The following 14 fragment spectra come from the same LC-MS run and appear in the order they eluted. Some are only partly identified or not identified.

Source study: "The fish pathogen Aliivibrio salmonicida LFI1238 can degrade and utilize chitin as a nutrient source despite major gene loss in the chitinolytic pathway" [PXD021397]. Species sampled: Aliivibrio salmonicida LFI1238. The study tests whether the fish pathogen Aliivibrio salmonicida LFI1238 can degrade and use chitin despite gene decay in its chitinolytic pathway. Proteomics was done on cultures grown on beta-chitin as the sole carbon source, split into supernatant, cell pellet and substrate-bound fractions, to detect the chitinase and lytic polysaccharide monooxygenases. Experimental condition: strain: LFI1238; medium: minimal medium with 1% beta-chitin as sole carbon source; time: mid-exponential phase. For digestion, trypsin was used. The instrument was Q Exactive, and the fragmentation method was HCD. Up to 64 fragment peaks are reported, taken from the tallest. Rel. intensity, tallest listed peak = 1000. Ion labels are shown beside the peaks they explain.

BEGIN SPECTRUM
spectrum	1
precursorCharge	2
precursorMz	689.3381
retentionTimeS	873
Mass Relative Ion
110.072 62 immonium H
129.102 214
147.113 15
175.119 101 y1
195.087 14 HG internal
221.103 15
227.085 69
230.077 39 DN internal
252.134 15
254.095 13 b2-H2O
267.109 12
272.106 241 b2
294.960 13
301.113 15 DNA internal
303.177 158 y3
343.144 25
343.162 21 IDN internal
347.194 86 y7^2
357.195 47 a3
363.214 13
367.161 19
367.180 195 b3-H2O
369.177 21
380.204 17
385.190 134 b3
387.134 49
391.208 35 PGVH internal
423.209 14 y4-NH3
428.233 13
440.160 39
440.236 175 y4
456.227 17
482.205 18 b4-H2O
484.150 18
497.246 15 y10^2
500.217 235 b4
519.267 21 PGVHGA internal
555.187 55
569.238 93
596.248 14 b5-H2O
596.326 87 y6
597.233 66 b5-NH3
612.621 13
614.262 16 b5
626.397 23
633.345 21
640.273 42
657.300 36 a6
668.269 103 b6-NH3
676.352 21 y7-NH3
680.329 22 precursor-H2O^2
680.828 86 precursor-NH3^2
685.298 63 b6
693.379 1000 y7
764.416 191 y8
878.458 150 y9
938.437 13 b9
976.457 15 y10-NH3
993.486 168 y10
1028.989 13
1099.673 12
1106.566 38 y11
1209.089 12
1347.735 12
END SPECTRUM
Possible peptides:
  C(+39.99)KIDNAPGVHGAR (75%)
  another sequence or form (25%)

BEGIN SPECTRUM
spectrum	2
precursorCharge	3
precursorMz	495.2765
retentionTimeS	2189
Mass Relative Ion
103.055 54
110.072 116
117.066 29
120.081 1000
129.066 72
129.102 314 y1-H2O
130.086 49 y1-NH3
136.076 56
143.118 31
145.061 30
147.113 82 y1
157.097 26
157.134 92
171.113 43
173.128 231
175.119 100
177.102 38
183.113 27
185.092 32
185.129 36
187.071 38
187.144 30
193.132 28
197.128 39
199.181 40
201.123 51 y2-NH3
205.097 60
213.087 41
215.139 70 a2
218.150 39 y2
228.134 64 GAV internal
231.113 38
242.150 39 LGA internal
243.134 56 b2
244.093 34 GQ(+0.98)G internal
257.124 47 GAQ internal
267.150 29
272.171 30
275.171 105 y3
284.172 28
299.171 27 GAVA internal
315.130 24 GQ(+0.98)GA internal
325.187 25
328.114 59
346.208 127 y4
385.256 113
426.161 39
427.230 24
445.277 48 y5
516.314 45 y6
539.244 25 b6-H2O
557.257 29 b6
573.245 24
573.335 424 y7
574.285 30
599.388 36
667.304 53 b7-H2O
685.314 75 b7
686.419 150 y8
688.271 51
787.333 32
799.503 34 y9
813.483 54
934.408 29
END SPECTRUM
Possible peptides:
  LEGQ(+0.98)GAQILGAVAGAK (90%)
  LEGQGAQ(+0.98)ILGAVAGAK (5%)
The doubt is over which residue is modified.
Mods: deamidation on Q4 | Chemical formula: C64H110N18O22 | Backbone bonds with an ion: 11 of 15 | Species: Aliivibrio salmonicida | Residues the ladder does not order: L1-E2, G3-A6

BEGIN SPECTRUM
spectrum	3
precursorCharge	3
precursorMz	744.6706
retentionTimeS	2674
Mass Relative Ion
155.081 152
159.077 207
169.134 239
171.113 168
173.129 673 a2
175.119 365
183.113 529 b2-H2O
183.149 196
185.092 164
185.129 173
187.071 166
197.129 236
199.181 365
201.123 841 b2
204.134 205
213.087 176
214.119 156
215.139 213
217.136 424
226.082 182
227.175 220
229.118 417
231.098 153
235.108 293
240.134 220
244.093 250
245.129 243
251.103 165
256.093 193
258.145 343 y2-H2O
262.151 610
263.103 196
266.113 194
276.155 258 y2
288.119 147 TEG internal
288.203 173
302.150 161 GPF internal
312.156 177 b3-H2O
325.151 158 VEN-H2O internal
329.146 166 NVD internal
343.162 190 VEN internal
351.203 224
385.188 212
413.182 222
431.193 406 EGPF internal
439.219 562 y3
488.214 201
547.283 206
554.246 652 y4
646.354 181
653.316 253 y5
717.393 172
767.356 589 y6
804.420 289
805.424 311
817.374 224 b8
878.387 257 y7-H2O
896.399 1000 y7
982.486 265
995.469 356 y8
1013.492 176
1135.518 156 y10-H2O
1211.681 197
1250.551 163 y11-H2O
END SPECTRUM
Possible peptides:
  VTEGPFADFN(+0.98)GTVENVDYEK (90%)
Mods: deamidation on N10 | Chemical formula: C99H142N22O37 | Backbone bonds with an ion: 9 of 19 | Species: Aliivibrio salmonicida | Residues the ladder does not order: V1-T2, E3-D8, F9-T12, E19-K20

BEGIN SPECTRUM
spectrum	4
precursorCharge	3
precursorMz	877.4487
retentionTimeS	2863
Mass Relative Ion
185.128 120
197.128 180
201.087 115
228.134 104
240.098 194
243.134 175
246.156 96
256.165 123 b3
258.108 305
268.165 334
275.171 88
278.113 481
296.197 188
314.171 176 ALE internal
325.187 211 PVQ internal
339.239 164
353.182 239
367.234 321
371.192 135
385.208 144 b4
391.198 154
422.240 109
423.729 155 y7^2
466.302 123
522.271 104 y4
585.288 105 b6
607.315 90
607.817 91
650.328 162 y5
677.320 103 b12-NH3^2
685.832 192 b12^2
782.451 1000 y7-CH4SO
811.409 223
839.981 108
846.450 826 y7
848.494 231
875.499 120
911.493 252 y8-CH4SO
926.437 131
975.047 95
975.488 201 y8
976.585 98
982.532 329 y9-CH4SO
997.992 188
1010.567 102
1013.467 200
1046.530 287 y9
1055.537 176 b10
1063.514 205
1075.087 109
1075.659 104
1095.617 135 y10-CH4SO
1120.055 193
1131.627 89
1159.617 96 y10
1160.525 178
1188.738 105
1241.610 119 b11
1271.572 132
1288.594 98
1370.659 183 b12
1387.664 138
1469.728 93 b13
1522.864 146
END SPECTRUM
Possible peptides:
  AALEAELDKNWEVLAEPVQTVM(+15.99)R selected as M+2 (99%)
Mods: oxidation on M22 | Chemical formula: C115H186N30O38S | Backbone bonds with an ion: 12 of 22 | Species: Aliivibrio salmonicida | Residues the ladder does not order: A1-L3, A5-E6, L7-N10, P17-V18, T20-R23

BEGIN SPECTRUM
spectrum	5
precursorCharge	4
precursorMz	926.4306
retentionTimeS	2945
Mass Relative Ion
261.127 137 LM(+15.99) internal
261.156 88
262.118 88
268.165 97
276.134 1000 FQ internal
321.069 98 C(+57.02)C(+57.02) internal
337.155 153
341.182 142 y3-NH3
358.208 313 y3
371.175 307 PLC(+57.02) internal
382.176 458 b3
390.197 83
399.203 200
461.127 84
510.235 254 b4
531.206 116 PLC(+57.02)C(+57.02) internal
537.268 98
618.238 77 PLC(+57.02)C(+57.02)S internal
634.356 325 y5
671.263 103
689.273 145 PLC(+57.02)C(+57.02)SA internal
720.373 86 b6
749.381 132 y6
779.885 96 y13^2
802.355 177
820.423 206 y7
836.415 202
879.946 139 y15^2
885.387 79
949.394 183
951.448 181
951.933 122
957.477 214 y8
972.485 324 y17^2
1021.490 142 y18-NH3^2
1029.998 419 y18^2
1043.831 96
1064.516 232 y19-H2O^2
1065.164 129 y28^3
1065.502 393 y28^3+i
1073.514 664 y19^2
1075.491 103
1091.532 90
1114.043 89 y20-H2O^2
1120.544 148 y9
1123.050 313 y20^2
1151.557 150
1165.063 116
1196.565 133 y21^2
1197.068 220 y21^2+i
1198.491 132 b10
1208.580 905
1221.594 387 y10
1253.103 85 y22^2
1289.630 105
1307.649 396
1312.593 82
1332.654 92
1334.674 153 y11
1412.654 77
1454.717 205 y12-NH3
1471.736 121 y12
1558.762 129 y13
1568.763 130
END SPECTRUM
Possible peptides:
  SFFQPLC(+57.02)C(+57.02)SALM(+15.99)VSN(+0.98)GQSLSHLTYHADYLNPK (98%)
Mods: carbamidomethylation on C7, carbamidomethylation on C8, oxidation on M12 and deamidation on N15 | Chemical formula: C163H244N42O51S3 | Backbone bonds with an ion: 20 of 31 | Species: Aliivibrio salmonicida | Residues the ladder does not order: S1-F3, P5-L6, C7-A10, G16-Q17, S18-L19, Y28-L29, N30-K32

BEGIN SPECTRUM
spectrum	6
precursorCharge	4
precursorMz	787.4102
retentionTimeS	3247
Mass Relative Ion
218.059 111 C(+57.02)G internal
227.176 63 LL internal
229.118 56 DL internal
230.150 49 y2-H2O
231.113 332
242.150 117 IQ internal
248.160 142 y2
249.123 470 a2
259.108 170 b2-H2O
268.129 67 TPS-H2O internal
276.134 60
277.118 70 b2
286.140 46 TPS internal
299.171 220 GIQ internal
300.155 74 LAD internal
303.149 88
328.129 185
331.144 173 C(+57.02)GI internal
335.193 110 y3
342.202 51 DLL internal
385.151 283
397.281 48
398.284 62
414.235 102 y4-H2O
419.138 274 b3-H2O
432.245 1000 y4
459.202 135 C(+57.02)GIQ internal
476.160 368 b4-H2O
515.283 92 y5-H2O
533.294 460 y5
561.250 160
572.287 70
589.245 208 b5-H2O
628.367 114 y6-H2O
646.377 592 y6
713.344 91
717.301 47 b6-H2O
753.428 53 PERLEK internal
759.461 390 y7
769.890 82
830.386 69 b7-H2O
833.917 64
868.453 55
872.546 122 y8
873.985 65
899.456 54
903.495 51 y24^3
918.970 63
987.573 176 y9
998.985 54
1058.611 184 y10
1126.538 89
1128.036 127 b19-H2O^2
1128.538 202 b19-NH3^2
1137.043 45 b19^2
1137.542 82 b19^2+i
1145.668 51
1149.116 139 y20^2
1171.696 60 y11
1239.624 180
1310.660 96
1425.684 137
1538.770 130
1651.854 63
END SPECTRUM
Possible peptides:
  EFC(+57.02)GIQIPERLEKDEELADLLLTPSTK selected as M+2 (99%)
Mods: carbamidomethylation on C3 | Chemical formula: C138H226N34O47S | Backbone bonds with an ion: 13 of 26 | Species: Aliivibrio salmonicida | Residues the ladder does not order: E1-F2, G4-I7, P8-E16, T26-K27

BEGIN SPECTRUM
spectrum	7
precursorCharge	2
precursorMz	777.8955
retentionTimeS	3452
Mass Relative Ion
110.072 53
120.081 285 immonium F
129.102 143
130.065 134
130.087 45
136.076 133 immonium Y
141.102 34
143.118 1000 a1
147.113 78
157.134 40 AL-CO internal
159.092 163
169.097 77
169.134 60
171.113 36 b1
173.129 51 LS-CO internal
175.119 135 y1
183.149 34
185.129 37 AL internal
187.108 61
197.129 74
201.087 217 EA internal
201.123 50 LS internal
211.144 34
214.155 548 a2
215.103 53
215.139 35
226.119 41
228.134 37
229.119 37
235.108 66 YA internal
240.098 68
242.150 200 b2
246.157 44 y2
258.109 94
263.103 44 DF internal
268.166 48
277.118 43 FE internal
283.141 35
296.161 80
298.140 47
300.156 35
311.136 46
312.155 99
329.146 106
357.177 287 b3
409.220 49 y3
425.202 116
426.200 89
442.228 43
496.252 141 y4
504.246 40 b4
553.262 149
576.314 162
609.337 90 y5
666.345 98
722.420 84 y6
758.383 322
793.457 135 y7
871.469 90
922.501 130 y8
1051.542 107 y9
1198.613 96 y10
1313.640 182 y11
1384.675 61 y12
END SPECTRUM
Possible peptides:
  (+57.02)-LADFEEALLSYAR (85%)
  another sequence or form (15%)
Mods: carbamidomethylation on the N-terminus | Chemical formula: C70H107N17O23 | Backbone bonds with an ion: 12 of 12 | Species: Aliivibrio salmonicida | Residues the ladder does not order: none

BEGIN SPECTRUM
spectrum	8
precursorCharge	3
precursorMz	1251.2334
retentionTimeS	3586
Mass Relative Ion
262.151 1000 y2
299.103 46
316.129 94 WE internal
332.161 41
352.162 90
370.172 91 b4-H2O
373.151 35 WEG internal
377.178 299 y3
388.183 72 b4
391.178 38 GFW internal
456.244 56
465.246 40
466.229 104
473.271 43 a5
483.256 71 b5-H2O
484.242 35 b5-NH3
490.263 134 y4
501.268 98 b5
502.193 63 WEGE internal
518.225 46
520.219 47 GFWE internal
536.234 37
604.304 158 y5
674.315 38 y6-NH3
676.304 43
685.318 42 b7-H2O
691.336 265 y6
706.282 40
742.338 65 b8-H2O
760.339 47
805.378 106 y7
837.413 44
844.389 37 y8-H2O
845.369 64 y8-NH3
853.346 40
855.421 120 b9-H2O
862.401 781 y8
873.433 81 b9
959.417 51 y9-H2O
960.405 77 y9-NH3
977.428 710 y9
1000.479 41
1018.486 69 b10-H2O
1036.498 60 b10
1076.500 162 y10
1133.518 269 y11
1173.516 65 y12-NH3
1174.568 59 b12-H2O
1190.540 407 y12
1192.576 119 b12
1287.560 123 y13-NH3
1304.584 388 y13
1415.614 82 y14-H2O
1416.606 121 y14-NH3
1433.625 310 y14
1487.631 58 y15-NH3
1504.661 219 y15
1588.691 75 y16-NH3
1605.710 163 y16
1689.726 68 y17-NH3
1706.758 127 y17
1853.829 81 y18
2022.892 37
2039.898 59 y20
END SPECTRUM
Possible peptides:
  GTTQISDGLYGVGFWEGEFTTAENGGVDGNSNLDSR selected as M+1 (99%)
Mods: none | Chemical formula: C160H236N44O61 | Backbone bonds with an ion: 23 of 35 | Species: Aliivibrio salmonicida | Residues the ladder does not order: G1-Q4, S6-L9, G11-V12, G13-E16, G17-E18, S35-R36

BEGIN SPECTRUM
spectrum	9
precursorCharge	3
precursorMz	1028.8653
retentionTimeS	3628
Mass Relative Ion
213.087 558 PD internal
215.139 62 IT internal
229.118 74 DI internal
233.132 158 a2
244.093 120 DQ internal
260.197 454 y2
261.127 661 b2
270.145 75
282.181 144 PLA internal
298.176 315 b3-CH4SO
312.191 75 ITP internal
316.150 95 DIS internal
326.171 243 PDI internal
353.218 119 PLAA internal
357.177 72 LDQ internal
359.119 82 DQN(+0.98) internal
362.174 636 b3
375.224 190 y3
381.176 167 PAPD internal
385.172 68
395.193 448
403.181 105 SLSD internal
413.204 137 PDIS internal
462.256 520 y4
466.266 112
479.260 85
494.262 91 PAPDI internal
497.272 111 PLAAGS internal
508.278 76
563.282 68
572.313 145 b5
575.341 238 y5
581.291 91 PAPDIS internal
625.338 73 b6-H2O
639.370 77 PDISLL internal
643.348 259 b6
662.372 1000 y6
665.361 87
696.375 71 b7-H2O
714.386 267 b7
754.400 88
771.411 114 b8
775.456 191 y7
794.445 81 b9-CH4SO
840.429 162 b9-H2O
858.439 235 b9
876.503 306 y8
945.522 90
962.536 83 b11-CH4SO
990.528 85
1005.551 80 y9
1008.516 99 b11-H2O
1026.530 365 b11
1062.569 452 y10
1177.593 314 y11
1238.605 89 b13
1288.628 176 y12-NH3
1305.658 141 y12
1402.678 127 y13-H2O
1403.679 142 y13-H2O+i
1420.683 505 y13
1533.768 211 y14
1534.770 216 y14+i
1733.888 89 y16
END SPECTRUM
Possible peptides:
  M(+15.99)ITPLAAGSPAPDISLLDQN(+0.98)GETISLSDLK (99%)
Mods: oxidation on M1 and deamidation on N20 | Chemical formula: C133H222N32O49S | Backbone bonds with an ion: 23 of 29 | Species: Aliivibrio salmonicida | Residues the ladder does not order: M1-I2, P4-L5, P10-A11, P12-D13, S15-L16, L29-K30

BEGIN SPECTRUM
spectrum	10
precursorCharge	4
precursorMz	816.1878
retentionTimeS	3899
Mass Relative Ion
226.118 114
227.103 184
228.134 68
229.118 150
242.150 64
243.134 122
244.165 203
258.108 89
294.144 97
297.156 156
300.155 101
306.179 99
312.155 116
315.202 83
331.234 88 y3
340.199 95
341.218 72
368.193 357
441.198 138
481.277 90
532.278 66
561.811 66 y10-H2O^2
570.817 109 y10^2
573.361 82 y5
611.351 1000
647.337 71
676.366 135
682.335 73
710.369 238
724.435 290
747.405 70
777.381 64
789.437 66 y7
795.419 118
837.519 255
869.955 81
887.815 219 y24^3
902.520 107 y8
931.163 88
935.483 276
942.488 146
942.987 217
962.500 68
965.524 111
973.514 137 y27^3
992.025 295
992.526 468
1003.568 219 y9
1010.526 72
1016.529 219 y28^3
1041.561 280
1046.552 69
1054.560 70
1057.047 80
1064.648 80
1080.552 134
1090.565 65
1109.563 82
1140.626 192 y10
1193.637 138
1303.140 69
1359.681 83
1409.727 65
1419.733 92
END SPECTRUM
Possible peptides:
  VLEGAEPITC(+57.02)RPADLLAAELHTLTDELIAK selected as M+2 (90%)
Mods: carbamidomethylation on C10 | Chemical formula: C143H239N37O47S | Backbone bonds with an ion: 9 of 29 | Species: Aliivibrio salmonicida | Residues the ladder does not order: V1-L2, G4-E6, P7-L20, T24-D25, E26-L27, I28-K30

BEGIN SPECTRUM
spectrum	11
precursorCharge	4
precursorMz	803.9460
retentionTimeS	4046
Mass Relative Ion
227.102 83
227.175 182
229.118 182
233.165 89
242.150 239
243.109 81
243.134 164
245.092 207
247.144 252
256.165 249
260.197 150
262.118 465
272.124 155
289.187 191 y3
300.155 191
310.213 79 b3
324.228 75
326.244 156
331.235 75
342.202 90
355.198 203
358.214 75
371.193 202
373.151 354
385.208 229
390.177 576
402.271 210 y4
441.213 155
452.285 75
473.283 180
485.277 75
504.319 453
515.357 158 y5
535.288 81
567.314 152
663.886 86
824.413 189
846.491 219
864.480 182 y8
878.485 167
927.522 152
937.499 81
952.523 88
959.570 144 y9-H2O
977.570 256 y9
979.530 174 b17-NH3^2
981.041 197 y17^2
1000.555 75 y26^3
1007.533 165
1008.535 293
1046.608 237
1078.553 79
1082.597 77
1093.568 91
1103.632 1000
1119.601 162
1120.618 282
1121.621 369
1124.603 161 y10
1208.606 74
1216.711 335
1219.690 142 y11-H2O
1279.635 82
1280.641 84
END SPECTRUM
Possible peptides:
  LVPLLQDQ(+0.98)ELTPEKIQQLM(+15.99)LSFDLLAAK selected as M+1 (35%)
  LVPLLQ(+0.98)DQELTPEKIQQLM(+15.99)LSFDLLAAK selected as M+1 (30%)
  LVPLLQDQELTPEKIQQLM(+15.99)LSFDLLAAK selected as M+2 (20%)
  another sequence or form (15%)
Either deamidation, or the instrument picked a heavier isotope.
Species: Aliivibrio salmonicida

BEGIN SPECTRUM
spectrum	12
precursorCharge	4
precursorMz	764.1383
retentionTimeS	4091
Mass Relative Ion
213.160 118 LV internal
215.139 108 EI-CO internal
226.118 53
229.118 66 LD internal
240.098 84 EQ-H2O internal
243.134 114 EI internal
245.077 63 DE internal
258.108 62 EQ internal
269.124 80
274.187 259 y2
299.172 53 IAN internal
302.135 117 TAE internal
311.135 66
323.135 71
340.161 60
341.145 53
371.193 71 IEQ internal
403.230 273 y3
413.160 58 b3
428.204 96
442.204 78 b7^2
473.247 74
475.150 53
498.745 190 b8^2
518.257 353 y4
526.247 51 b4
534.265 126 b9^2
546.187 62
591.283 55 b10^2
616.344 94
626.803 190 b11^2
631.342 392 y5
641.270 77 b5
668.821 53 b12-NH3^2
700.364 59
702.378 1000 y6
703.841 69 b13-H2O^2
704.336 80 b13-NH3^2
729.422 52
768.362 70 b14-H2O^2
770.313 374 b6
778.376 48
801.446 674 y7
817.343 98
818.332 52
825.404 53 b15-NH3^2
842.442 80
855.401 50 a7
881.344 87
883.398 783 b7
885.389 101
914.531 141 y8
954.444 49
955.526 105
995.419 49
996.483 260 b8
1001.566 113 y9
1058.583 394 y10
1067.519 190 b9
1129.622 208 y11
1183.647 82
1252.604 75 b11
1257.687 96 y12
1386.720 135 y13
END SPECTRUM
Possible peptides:
  M(+15.99)QHLDEIIANATAEIEQAGSLVALDEVR selected as M+1 (98%)
Mods: oxidation on M1 | Chemical formula: C129H214N36O47S | Backbone bonds with an ion: 21 of 27 | Species: Aliivibrio salmonicida | Residues the ladder does not order: M1-H3, T12-I15, V27-R28

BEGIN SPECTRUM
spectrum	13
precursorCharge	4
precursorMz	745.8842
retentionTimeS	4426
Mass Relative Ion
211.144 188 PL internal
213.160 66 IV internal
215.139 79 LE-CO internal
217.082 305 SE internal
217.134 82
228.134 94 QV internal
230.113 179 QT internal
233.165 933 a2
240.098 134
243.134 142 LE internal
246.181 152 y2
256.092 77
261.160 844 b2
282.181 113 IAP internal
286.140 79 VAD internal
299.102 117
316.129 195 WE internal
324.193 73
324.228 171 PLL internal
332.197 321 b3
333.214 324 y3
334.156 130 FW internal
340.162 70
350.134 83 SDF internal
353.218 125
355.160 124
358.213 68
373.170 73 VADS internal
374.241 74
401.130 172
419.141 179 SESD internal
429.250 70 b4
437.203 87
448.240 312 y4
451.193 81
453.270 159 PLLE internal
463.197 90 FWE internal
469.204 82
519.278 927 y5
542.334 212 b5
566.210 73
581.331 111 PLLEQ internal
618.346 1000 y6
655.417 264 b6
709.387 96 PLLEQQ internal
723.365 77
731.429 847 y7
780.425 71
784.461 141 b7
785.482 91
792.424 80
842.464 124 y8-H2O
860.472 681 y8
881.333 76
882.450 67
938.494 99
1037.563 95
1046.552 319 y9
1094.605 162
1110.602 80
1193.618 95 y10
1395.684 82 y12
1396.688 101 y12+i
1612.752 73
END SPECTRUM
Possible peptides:
  FIAPLLEQQTQVSESDFWEIVADSVK selected as M+1 (98%)
Mods: none | Chemical formula: C136H207N31O44 | Backbone bonds with an ion: 16 of 25 | Species: Aliivibrio salmonicida | Residues the ladder does not order: F1-I2, Q8-E14, S15-D16, V25-K26

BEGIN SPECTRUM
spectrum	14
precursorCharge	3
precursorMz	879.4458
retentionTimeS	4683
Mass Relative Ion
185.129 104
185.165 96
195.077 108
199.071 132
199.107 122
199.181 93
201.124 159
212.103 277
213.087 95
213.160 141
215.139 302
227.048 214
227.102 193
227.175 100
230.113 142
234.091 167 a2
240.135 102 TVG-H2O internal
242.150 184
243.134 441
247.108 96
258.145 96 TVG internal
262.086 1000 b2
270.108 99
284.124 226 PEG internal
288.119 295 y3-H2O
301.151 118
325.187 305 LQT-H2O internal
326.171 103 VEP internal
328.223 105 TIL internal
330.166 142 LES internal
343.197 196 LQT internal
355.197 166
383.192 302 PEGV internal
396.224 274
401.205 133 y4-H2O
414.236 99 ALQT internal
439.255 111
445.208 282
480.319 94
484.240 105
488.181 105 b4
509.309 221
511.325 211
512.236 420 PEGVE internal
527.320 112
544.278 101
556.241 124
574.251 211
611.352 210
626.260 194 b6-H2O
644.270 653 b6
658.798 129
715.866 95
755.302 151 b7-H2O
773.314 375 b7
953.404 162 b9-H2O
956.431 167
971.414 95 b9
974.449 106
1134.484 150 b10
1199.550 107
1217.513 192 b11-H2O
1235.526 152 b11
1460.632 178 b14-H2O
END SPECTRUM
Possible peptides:
  TC(+57.02)PEGVEPTYTVGSLVALQTILESA selected as M+1 (90%)
Mods: carbamidomethylation on C2 | Chemical formula: C115H187N27O41S | Backbone bonds with an ion: 7 of 24 | Species: Aliivibrio salmonicida | Residues the ladder does not order: T1-C2, P3-E4, G5-V6, P8-T9, V12-A25